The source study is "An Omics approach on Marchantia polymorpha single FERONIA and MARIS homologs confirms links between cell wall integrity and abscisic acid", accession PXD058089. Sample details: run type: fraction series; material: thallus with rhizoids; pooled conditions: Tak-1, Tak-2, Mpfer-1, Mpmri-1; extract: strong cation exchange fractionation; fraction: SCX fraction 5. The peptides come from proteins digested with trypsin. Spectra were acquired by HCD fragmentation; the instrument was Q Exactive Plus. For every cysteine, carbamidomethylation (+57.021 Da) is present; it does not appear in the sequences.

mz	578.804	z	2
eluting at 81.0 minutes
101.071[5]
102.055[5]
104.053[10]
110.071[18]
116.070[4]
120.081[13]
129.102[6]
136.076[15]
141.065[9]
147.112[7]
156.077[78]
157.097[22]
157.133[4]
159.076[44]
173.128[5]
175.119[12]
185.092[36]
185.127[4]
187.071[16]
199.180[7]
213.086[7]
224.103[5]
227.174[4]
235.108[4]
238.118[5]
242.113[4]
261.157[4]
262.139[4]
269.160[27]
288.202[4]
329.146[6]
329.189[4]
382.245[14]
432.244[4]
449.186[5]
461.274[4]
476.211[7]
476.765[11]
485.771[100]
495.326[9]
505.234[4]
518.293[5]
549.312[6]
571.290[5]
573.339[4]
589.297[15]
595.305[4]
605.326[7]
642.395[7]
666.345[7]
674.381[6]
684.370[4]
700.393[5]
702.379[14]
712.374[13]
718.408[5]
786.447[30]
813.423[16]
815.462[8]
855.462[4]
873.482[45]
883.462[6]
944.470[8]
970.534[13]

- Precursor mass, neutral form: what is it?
  With 1.00728 as the proton mass, (m/z − 1.00728) × 2 = 1155.593 Da.

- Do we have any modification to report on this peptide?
  Nope.

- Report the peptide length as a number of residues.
  Number of residues: 11.

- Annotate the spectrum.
  y1 156.077 | y2 269.160 | y3 382.245 | y4 495.326 | y5 642.395 | y7 786.447 | y8 873.482 | y9 970.534 | y9²⁺ 485.771 | b2 187.071 | y9-H2O²⁺ 476.765 | a2 159.076 | int PS-CO 157.097 | int PS 185.092 | int IL-CO 199.180 | int PSG-H2O 224.103 | int IL 227.174 | int SF 235.108 | int PSG 242.113 | int FI 261.157 | int PSGS 329.146 | int SFIL 461.274 | int PSGSF 476.211 | int PSGSFI 589.297 | H immonium 110.071 | F immonium 120.081

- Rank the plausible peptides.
  * DAPSGSFILLH	confident

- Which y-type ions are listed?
  y1, y2, y3, y4, y5, y7, y8 and y9.

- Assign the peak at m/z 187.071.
  m/z 187.071 corresponds to b2, i.e. the first 2 residues (DA), charge 1+.

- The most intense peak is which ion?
  Ion y9²⁺ is the peak at m/z 485.771: the last 9 residues (PSGSFILLH), charge 2+.

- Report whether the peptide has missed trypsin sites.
  Zero missed sites.